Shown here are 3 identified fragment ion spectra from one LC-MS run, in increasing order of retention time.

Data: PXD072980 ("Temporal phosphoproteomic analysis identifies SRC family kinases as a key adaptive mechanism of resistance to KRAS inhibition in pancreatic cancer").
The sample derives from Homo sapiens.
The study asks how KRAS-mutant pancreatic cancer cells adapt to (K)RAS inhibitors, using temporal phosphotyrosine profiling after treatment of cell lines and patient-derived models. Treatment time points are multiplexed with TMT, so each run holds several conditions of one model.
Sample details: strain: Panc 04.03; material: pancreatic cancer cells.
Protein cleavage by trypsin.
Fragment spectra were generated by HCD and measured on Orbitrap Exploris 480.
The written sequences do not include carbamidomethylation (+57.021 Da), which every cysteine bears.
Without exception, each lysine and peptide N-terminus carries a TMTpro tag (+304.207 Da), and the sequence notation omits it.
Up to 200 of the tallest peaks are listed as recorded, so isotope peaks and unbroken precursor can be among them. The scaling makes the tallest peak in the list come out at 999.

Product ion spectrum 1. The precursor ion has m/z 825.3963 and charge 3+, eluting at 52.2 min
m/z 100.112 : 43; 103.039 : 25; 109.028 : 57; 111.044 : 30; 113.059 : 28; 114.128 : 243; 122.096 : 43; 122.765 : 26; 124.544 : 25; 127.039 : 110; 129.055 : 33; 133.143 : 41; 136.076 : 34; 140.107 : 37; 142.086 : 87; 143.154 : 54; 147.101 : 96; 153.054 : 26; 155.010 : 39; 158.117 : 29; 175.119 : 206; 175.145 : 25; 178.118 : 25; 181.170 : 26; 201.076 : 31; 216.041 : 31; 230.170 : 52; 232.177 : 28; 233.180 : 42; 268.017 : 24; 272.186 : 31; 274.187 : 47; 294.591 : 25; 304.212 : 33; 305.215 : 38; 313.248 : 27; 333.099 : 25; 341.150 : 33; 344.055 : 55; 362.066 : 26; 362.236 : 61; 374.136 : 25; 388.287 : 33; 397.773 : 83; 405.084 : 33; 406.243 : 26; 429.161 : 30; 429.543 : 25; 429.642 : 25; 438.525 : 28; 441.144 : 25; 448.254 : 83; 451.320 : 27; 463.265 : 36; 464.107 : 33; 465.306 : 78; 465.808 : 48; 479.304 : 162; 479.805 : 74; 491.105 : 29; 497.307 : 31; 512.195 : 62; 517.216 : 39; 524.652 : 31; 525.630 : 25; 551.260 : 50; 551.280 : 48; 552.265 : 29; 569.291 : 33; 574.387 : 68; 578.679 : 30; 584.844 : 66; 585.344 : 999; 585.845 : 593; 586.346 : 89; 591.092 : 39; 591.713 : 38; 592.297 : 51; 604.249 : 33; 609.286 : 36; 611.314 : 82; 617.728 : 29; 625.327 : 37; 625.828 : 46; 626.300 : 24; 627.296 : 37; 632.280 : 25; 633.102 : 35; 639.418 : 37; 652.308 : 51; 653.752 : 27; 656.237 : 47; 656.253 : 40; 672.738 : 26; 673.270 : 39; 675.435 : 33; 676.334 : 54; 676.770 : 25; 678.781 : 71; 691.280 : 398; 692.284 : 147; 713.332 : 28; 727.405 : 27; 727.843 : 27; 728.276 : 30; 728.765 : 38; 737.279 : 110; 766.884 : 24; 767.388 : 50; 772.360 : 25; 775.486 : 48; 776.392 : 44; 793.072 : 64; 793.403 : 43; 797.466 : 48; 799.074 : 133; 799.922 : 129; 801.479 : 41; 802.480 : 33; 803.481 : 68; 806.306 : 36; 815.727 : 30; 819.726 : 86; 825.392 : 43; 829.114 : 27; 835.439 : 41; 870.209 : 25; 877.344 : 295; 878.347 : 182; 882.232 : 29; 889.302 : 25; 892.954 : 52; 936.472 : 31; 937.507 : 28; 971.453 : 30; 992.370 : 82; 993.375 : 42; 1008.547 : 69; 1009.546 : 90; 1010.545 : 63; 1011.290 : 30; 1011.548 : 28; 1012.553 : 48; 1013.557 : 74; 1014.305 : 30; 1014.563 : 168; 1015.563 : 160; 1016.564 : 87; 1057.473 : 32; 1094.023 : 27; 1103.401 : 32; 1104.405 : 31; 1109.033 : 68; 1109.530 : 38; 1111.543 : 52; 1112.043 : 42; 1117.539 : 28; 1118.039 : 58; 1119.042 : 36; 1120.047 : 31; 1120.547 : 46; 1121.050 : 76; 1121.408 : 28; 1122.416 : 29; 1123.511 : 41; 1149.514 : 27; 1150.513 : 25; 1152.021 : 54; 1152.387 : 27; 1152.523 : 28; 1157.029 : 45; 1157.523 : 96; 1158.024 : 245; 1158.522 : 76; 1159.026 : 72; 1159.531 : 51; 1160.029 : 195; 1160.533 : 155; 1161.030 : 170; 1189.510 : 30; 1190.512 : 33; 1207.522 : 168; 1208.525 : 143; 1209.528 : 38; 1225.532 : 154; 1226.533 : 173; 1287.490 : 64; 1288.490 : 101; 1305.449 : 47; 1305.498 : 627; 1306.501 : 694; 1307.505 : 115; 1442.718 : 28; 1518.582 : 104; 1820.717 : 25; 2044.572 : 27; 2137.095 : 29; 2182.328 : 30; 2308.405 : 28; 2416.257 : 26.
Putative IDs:
* GKYPDPSEDADSSY(ph)VR (secure)
PTMs: phosphorylation on Y14
Formula: C92[13C]14H163N22[15N]4O39P
Theoretical neutral mass: 2473.1659 Da
From protein: Sprouty-related, EVH1 domain-containing protein 2 (SPRED2, Q7Z698)
Organism: Homo sapiens
Precursor neutral mass: 2473.167 Da
Peak identities:
585.344: b5²⁺
1306.501: y11 13C
1305.498: y11
585.845: b5²⁺ 13C
691.280: y5
877.344: y7
175.119: y1
878.347: y7 13C
479.304: b3²⁺
692.284: y5 13C
1307.505: y11 13C2
1288.490: y11-H2O 13C
586.346: b5²⁺ 13C2
819.726: prec-NH3³⁺
397.773: b2²⁺
992.370: y8
479.805: b3²⁺ 13C
1287.490: y11-H2O
362.236: b1
274.187: y2
825.392: prec³⁺
993.375: y8 13C
133.143: reporter ion
673.270: y5-H2O
517.216: y3
305.215: tag ion
806.306: y6
136.076: imm Y
604.249: y4
1103.401: y9-H2O
1104.405: y9-H2O 13C
216.041: imm Y(ph)
429.161: int DPSE
1122.416: y9 13C
1121.408: y9

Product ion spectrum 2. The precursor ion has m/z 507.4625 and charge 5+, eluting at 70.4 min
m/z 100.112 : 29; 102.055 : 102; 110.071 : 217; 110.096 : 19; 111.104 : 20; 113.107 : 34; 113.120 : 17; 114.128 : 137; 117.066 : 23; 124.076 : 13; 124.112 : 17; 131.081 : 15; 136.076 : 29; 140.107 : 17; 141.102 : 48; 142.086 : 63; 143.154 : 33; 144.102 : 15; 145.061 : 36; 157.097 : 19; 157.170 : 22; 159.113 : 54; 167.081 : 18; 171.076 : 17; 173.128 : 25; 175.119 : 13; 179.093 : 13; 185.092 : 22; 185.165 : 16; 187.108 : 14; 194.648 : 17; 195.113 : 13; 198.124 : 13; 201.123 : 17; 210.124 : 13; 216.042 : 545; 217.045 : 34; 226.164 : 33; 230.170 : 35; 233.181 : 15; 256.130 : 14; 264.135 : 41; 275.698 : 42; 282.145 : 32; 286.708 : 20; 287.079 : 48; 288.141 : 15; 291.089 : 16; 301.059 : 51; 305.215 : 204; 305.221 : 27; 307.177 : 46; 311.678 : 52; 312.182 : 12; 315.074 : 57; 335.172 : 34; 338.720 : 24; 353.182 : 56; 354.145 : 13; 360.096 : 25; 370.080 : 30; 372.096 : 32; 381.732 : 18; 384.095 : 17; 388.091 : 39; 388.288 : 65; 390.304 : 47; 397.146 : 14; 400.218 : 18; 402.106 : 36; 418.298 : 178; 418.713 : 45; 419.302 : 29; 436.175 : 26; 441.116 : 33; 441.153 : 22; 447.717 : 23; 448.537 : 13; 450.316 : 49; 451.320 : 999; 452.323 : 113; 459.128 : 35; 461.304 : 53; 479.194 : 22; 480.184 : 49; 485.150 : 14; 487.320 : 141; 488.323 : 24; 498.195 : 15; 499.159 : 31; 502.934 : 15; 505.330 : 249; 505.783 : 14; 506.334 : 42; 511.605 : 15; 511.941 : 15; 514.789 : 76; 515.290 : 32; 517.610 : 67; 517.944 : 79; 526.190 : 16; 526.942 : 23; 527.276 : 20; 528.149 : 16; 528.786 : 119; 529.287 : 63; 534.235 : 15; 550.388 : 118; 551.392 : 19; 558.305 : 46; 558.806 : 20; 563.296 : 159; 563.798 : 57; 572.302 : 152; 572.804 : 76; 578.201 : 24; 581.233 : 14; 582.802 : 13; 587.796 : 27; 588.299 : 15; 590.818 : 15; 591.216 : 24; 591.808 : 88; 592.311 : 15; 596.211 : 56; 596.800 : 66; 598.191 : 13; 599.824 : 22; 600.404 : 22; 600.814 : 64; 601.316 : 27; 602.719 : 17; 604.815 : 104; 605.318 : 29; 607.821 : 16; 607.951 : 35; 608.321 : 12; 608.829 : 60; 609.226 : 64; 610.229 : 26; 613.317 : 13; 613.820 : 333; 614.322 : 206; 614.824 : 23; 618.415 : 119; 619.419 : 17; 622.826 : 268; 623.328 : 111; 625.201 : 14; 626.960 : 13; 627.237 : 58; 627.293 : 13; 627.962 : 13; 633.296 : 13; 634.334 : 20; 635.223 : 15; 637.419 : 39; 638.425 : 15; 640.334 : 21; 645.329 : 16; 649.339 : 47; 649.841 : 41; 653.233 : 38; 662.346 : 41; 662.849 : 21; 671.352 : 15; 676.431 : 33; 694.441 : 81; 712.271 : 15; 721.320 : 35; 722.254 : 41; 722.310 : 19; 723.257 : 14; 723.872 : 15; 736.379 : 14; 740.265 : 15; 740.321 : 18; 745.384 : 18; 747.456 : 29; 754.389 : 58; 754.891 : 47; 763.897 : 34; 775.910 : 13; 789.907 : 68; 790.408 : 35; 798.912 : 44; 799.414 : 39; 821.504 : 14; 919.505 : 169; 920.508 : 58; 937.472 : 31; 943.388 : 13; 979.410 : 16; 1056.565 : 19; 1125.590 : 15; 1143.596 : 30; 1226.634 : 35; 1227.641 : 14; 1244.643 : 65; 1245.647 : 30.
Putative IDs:
* LSLEGDHSTPPSAY(ph)GSVK (probable)
* LSLEGDHSTPPS(ph)AYGSVK (outside chance)
PTMs: phosphorylation on Y14
Formula: C96[13C]14H176N23[15N]4O38P
Theoretical neutral mass: 2532.2758 Da
Precursor neutral mass: 2532.276 Da
Peak identities for the first candidate:
451.320: y1
216.042: imm Y(ph)
613.820: b9-H2O²⁺
622.826: b9²⁺
505.330: b2
110.071: imm H
614.322: b9-H2O²⁺ 13C
305.215: tag ion
418.298: b1
919.505: b6
563.296: b8-H2O²⁺
572.302: b8²⁺
487.320: b2-H2O
618.415: b3
528.786: b7²⁺
550.388: y2
452.323: y1 13C
623.328: b9²⁺ 13C
102.055: imm E
694.441: y4
572.804: b8²⁺ 13C
789.907: b13-H2O²⁺
596.800: y8²⁺
1244.643: b9
529.287: b7²⁺ 13C
920.508: b6 13C
754.389: b12-H2O²⁺
315.074: int AY(ph)
563.798: b8-H2O²⁺ 13C
596.211: int PPSAY(ph)
353.182: int PPSA
159.113: int SV-CO
301.059: int Y(ph)G
287.079: int AY(ph)-CO
754.891: b12-H2O²⁺ 13C
390.304: a1
798.912: b13²⁺
275.698: y2²⁺
506.334: b2 13C
662.346: b10-H2O²⁺
264.135: int PPS-H2O
637.419: y3
388.091: int Y(ph)GS
799.414: b13²⁺ 13C
653.233: int PPSAY(ph)G
402.106: int SAY(ph)
145.061: int GS
790.408: b13-H2O²⁺ 13C
1226.634: b9-H2O
459.128: int SAY(ph)G
217.045: imm Y(ph) 13C
676.431: y4-H2O
226.164: y1²⁺
372.096: int AY(ph)G
282.145: int PPS
937.472: y5
499.159: int PSAY(ph)
1143.596: b8
370.080: int Y(ph)GS-H2O
1245.647: b9 13C
136.076: imm Y
747.456: b4
419.302: b1 13C
587.796: y8-H2O²⁺
173.128: int SL-CO
338.720: y4-H2O²⁺
488.323: b2-H2O 13C
614.824: b9-H2O²⁺ 13C2
117.066: int GS-CO
600.404: b3-H2O
185.092: int PS
662.849: b10-H2O²⁺ 13C
551.392: y2 13C
1056.565: b7
157.097: int PS-CO
167.081: int PS-H2O
619.419: b3 13C
201.123: int SL
384.095: int SAY(ph)-H2O
645.329: y9²⁺
588.299: y8-H2O²⁺ 13C
1125.590: b8-H2O
638.425: y3 13C
671.352: b10²⁺
1227.641: b9-H2O 13C
187.108: int SV
397.146: int GDHS
256.130: int PSA
195.113: int PP

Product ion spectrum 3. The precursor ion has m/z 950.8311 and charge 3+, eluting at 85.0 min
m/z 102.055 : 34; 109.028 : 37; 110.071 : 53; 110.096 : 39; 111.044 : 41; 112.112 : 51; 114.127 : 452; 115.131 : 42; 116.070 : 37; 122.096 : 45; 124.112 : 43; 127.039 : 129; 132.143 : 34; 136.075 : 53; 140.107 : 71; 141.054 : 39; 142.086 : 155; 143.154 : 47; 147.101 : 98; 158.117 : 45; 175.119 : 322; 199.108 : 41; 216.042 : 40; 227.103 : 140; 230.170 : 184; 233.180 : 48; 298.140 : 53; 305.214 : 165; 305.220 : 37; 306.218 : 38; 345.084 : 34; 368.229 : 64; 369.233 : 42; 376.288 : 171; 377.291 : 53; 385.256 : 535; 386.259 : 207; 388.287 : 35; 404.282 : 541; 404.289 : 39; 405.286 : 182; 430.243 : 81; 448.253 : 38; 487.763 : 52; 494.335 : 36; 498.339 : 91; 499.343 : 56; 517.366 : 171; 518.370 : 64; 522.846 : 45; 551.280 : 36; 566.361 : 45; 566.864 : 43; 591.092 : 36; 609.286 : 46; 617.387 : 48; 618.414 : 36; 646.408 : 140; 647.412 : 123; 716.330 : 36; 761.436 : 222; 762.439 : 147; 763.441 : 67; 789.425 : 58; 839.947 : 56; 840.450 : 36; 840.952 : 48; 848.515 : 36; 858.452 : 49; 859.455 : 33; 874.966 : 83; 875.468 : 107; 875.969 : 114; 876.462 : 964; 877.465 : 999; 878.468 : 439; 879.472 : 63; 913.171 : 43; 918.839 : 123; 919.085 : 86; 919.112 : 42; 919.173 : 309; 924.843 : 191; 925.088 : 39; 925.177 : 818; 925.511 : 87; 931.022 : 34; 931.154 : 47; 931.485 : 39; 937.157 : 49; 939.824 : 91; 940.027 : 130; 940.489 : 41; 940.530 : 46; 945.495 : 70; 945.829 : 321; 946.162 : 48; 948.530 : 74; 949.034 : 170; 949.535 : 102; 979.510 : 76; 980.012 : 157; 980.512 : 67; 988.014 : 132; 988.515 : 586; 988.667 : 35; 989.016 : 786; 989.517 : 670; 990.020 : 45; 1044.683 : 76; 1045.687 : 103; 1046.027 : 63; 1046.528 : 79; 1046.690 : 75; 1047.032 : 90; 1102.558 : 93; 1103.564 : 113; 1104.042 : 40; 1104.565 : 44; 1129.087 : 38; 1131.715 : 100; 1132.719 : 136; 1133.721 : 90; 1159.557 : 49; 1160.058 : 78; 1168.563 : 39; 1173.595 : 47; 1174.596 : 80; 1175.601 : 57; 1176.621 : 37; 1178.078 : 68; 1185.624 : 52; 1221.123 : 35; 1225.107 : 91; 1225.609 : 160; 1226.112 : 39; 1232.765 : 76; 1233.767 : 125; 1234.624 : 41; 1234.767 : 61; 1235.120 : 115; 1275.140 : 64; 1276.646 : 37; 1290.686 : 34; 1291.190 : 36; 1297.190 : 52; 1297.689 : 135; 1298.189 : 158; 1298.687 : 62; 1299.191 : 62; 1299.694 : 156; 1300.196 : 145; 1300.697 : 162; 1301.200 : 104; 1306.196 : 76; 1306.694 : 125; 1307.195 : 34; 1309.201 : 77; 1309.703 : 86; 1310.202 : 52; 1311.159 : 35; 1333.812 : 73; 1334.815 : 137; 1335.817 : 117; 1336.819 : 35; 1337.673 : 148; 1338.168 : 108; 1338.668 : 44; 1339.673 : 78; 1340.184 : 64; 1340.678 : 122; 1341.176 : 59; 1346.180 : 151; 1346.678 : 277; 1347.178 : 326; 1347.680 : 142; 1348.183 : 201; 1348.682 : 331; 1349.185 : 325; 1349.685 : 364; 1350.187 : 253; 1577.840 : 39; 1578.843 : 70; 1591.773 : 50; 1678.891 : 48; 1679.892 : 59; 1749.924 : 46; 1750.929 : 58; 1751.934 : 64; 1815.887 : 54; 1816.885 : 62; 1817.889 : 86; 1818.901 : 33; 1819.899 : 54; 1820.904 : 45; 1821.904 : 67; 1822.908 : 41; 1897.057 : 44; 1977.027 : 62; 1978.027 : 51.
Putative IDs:
* VLEDDPEATY(ph)TTSGGKIPIR (probable)
PTMs: phosphorylation on Y10
Formula: C110[13C]14H203N26[15N]4O43P
Theoretical neutral mass: 2849.4709 Da
From protein: Ephrin type-A receptor 2 (EPHA2, P29317)
Organism: Homo sapiens
Precursor neutral mass: 2849.471 Da
Peak identities:
877.465: b5 13C
876.462: b5
404.282: b1
385.256: y3
878.468: b5 13C2
175.119: y1
761.436: b4
386.259: y3 13C
405.286: b1 13C
517.366: b2
376.288: a1
305.214: tag ion
1225.609: b17-NH3²⁺ 13C
980.012: y15-NH3²⁺ 13C
762.439: b4 13C
646.408: b3
1132.719: y8 13C
988.014: y15²⁺
875.969: y13²⁺ 13C2
1103.564: b7 13C
875.468: y13²⁺ 13C
1131.715: y8
1102.558: b7
1225.107: b17-NH3²⁺
498.339: y4
1133.721: y8 13C2
874.966: y13²⁺
1232.765: y9
1044.683: y7
979.510: y15-NH3²⁺
1333.812: y10
980.512: y15-NH3²⁺ 13C2
763.441: b4 13C2
368.229: y3-NH3
518.370: b2 13C
879.472: b5 13C3
499.343: y4 13C
136.075: imm Y
377.291: a1 13C
298.140: int PEA
858.452: b5-H2O
1173.595: b8
566.361: y8²⁺
522.846: y7²⁺
1104.565: b7 13C2
566.864: y8²⁺ 13C
216.042: imm Y(ph)
1226.112: b17-NH3²⁺ 13C2
1168.563: b16-NH3²⁺
306.218: tag ion 13C
494.335: y6²⁺
618.414: a3
102.055: imm E
132.143: reporter ion
859.455: b5-H2O 13C